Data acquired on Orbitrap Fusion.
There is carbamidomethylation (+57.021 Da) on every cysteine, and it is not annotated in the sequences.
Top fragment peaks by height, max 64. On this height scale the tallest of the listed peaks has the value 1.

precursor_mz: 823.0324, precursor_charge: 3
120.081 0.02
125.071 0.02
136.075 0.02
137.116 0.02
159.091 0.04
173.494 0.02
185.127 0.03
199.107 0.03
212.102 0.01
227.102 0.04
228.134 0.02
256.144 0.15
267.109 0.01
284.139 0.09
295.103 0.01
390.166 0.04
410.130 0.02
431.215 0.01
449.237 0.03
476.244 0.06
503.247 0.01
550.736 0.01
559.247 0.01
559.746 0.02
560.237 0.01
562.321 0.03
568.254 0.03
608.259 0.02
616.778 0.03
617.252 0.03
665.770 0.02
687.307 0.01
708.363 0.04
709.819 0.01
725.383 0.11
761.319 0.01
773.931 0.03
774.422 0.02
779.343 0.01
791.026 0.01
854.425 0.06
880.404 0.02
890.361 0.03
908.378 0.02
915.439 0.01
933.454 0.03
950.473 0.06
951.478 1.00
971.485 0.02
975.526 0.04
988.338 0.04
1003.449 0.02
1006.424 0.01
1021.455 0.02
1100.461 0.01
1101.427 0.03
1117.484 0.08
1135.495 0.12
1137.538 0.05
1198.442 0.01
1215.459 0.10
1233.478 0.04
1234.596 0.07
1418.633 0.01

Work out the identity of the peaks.
185.127 = y1, 449.237 = y3, 562.321 = y4, 725.383 = y5, 854.425 = y6, 951.478 = y7, 476.244 = y7²⁺, 1234.596 = y9, 971.485 = y16²⁺, 1233.478 = b12, 665.770 = b13²⁺, 708.363 = y5-NH3, 390.166 = b9-H3PO4²⁺, 908.378 = b10-H3PO4, 988.338 = b10-H2O, 1021.455 = b11-H3PO4, 1101.427 = b11-H2O, 1135.495 = b12-H3PO4, 1215.459 = b12-H2O, 568.254 = b12-H3PO4²⁺, 616.778 = b13-H3PO4²⁺, 1418.633 = b14-H3PO4, 709.819 = b14-H3PO4²⁺, 199.107 = internal-PE-CO, 212.102 = internal-NP, 227.102 = internal-PE, 228.134 = internal-LN, 256.144 = internal-PW-CO, 284.139 = internal-PW, 503.247 = internal-PEYI, 136.075 = imm(Y), 159.091 = imm(W)

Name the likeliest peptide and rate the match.
EGS(ph)GDGGR(+10)AELNPWPEYIYTR(+10)
Estimated confidence: 0.99